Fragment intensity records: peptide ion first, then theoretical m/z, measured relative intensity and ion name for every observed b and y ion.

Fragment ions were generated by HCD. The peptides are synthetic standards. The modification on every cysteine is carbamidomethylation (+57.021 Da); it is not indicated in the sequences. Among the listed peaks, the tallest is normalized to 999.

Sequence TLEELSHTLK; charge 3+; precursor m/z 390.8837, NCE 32
147.113 999 y1
215.139 569 b2
260.197 310 y2
293.171 120 y5(2+)
349.713 90 y6(2+)
361.245 290 y3
498.303 150 y4
585.336 480 y5
698.420 320 y6
827.462 190 y7
956.505 80 y8

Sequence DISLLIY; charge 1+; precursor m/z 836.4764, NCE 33
182.081 40 y1
229.118 999 b2
295.165 90 y2
316.150 80 b3
429.234 140 b4
542.318 100 b5
608.365 10 y5
655.403 20 b6

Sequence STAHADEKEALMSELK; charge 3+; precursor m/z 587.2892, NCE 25
147.113 143 y1
260.197 571 y2
476.271 143 y4
485.217 428 b9(2+)
520.736 285 b10(2+)
577.278 285 b11(2+)
583.247 856 b6
589.310 999 y10(2+)
607.312 428 y5
682.342 285 y12(2+)
712.290 285 b7
720.396 428 y6
786.390 428 y14(2+)
791.433 571 y7
920.476 285 y8